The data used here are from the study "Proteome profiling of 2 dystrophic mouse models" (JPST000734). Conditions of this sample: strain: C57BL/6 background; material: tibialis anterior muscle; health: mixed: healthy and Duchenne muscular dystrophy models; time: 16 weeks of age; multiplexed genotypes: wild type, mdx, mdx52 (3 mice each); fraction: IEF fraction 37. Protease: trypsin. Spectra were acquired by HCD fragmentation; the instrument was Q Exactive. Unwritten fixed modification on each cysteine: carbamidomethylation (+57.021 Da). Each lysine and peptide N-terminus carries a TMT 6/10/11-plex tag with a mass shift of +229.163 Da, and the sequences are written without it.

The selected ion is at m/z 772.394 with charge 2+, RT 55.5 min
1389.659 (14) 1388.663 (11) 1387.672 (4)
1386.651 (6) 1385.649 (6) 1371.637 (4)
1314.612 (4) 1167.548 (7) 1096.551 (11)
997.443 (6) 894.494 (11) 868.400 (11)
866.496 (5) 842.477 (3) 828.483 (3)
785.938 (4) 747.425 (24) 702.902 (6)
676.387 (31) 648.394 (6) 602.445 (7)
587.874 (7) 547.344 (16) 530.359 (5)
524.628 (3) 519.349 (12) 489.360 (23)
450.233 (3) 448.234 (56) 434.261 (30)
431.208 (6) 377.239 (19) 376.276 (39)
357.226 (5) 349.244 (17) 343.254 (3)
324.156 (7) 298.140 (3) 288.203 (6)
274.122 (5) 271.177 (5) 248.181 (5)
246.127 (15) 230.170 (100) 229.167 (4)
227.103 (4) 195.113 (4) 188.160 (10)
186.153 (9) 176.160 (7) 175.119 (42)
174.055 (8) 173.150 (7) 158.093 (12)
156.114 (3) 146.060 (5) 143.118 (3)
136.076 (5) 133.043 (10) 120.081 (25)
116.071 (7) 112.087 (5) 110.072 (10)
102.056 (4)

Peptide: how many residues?
The peptide has 11 residues.

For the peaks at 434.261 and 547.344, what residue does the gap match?
Taking the difference yields 113.083, in agreement with leucine or isoleucine (L/I), residue mass 113.084.

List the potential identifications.
  FGIEAFSDCLR [very strong, 99%]

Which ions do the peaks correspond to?
175.12 y1 +R, 288.20 y2 +L, 448.23 y3 +C, 868.40 y7, 997.44 y8 +E, 1167.55 y10 +GI, 377.24 b1 +F, 434.26 b2 +G, 547.34 b3 +I, 676.39 b4 +E, 747.43 b5 +A, 894.49 b6 +F, 1096.55 b8 +SD, 158.09 y1-NH3, 271.18 y2-NH3, 431.21 y3-NH3, 349.24 a1, 519.35 a3, 648.39 a4, 866.50 a6, 246.13 int(CL-CO), 274.12 int(CL), 102.06 Imm-E, 112.09 Imm-R-NH3, 120.08 Imm-F, 133.04 Imm-C(cam), 230.17 tag ion